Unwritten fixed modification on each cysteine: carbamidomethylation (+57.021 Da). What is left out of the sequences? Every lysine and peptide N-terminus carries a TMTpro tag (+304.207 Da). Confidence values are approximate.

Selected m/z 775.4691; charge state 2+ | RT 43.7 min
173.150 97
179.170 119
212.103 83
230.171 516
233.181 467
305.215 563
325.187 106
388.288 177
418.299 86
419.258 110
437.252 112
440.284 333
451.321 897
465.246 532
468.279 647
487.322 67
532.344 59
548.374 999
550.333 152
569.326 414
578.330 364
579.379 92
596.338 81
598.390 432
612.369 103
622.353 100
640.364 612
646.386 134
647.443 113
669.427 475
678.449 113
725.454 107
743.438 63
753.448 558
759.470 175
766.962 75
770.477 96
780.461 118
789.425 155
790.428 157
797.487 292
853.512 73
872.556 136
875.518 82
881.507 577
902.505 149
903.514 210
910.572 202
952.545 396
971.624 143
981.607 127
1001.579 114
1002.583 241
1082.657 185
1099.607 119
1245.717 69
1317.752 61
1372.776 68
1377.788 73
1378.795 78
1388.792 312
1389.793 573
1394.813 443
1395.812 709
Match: YTALQAFK (near certain)
PTMs: only the fixed ones; Precursor mass error: +4.9 ppm; Matched intensity: 46%; Residues the ladder does not order: none
Fragment assignments: 305.215 whole tag, 440.284 a1, 451.321 y1, 468.279 b1, 569.326 b2, 598.390 y2, 612.369 a3, 622.353 b3-H2O, 640.364 b3, 669.427 y3, 725.454 a4, 753.448 b4, 780.461 y4-NH3, 797.487 y4, 853.512 a5, 881.507 b5, 910.572 y5, 952.545 b6, 981.607 y6, 1082.657 y7, 1099.607 b7

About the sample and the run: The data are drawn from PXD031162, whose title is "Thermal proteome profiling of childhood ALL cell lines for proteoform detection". This sample is of Homo sapiens origin. Peptides were generated by digestion with trypsin. For these measurements the instrument was Q Exactive HF and fragmentation was done by HCD.